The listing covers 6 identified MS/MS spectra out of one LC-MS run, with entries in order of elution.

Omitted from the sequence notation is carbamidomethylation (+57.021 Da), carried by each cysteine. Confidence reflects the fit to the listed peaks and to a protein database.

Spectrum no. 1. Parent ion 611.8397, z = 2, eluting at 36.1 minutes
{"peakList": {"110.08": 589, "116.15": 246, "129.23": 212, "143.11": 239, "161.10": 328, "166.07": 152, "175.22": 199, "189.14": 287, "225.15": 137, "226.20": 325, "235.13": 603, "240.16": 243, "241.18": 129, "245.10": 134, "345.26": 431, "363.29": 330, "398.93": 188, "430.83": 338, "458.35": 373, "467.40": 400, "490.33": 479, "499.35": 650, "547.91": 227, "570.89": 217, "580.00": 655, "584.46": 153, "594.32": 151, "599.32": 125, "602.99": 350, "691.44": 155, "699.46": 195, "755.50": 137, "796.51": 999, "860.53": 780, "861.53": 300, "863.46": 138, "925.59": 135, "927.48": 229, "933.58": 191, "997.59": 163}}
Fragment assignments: {"y1": 175.22, "y8": 860.53, "y8²⁺": 430.83, "y9": 997.59, "y10²⁺": 547.91, "b2": 226.20, "b3": 363.29, "b3-H2O": 345.26, "y9²⁺ or b5-H2O": 499.35, "parent-H2O²⁺": 602.99, "immonium H": 110.08, "y8+i": 861.53}
Best hit: KPHPGM[+15.9949]LISAR
P(correct): 0.90
Error: -0.3 ppm; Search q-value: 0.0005; Stretches of unproven order: P4-A10

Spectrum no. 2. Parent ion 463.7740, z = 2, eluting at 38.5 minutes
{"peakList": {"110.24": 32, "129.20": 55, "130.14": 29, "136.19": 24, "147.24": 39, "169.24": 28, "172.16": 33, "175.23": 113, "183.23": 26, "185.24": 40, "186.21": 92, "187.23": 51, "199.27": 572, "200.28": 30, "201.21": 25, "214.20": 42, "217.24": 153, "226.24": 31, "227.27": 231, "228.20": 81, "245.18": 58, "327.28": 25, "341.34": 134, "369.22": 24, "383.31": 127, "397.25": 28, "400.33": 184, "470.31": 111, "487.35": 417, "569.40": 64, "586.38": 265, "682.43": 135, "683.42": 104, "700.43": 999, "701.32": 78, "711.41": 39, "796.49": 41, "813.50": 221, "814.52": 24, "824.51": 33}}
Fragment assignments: {"y1": 175.23, "y3": 400.33, "y4": 487.35, "y5": 586.38, "y6": 700.43, "y7": 813.50, "b2": 227.27, "b3": 341.34, "y3-NH3": 383.31, "y4-NH3": 470.31, "y5-NH3": 569.40, "y6-H2O": 682.43, "y7-NH3": 796.49, "a2": 199.27, "y6+i": 701.32, "y7+i": 814.52}
Best hit: ILNVSPQR
P(correct): 0.99
Error: -1.2 ppm; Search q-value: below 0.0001; Stretches of unproven order: P6-Q7

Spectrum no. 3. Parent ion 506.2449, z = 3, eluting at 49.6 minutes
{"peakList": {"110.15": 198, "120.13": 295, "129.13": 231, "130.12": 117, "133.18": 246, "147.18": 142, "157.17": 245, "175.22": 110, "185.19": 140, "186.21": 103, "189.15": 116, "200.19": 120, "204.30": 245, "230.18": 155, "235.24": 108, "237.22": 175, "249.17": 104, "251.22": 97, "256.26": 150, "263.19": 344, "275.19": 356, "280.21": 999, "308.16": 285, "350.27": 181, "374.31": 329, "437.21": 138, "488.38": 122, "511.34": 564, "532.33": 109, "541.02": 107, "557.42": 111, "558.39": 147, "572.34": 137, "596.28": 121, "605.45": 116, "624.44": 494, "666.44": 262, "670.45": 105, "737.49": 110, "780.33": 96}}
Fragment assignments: {"y1": 147.18, "y2": 204.30, "y3": 275.19, "y4": 374.31, "y5": 511.34, "y5²⁺": 256.26, "y6": 624.44, "y7": 737.49, "y10²⁺": 541.02, "y11²⁺": 605.45, "b2": 308.16, "b3": 437.21, "b6": 780.33, "b9²⁺": 572.34, "y1-H2O": 129.13, "a1": 133.18, "a2": 280.21, "immonium H": 110.15, "immonium F": 120.13}
Best hit: CFENDNIIHVAGK
P(correct): 0.99
Error: -0.8 ppm; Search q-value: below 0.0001; Stretches of unproven order: C1-F2, N4-N6

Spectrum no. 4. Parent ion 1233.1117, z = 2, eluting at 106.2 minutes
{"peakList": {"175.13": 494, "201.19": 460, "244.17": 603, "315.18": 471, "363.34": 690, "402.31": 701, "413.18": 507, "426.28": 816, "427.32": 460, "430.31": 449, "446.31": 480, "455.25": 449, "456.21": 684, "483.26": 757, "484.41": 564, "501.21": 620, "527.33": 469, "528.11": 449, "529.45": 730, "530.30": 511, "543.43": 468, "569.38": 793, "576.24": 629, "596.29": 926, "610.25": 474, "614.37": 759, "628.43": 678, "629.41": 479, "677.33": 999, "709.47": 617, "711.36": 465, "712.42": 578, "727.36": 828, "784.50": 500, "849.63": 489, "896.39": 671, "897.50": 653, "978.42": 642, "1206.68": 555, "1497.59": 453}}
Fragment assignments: {"y1": 175.13, "y3": 363.34, "y5": 576.24, "y6": 677.33, "y8": 849.63, "y9": 978.42, "y11": 1206.68, "y13": 1497.59, "b5": 430.31, "b6": 501.21, "b7": 614.37, "b8": 727.36, "b9": 784.50, "b6-H2O": 483.26, "b7-H2O": 596.29}
Best hit: GGSVEALLGAIYQLDEGDTNVSTR
P(correct): 0.99
Error: +0.3 ppm; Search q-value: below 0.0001; Stretches of unproven order: G1-E5, A10-I11, Y12-Q13, L14-D15, G17-D18, N20-V21, S22-T23

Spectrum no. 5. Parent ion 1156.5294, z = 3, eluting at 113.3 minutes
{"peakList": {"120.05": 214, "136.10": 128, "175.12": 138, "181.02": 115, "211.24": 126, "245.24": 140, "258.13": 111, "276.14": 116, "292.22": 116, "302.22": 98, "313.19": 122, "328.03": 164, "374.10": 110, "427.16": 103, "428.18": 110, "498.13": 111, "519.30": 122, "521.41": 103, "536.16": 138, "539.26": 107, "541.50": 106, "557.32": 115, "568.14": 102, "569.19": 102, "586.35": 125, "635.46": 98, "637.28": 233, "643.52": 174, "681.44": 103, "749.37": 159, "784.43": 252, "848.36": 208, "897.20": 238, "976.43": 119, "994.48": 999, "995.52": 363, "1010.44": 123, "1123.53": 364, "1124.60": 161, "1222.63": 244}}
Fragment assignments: {"y1": 175.12, "y6": 637.28, "y7": 784.43, "y9": 994.48, "y10": 1123.53, "y11": 1222.63, "b2": 302.22, "b8": 1010.44, "b10²⁺": 643.52, "y9-H2O": 976.43, "immonium F": 120.05, "immonium Y": 136.10, "y9+i": 995.52, "y10+i": 1124.60}
Best hit: [+42.0106]-MKYDTSELCDIYQEDVNVVEPLFSNFGGR
P(correct): 0.90
Error: -1.0 ppm; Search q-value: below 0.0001; Stretches of unproven order: M1-K2, Y3-L8, C9-D10, I11-V18, P21-L22, S24-G28

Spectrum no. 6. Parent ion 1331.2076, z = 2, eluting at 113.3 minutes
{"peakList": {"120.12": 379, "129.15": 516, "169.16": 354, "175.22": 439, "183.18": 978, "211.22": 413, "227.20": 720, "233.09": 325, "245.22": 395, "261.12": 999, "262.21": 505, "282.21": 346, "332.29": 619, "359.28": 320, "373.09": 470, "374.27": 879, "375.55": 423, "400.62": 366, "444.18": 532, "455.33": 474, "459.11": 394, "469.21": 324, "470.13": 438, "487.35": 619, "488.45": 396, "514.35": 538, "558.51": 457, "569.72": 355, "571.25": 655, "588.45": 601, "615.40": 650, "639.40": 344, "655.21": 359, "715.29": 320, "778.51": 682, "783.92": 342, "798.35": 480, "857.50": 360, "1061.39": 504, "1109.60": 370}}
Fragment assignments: {"y4": 374.27, "y5": 487.35, "y6": 558.51, "y7": 615.40, "y8": 778.51, "b3": 332.29, "b6": 639.40, "y1-H2O": 129.15, "a2": 233.09, "y3 or b2": 261.12}
Best hit: FIAPLPFQNTPVVEAMQYGALLGGK
P(correct): 0.90
Error: -1.1 ppm; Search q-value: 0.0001; Stretches of unproven order: F1-A3, P4-P6, F7-Q17, L22-K25

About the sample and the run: Organism: Salmonella phage SPN3US. The sample: material: cells; medium: M9CA medium with glucose. The sample was digested using trypsin. Instrument of acquisition: Orbitrap Fusion Lumos. The fragment scans are low resolution (about ±0.5 m/z).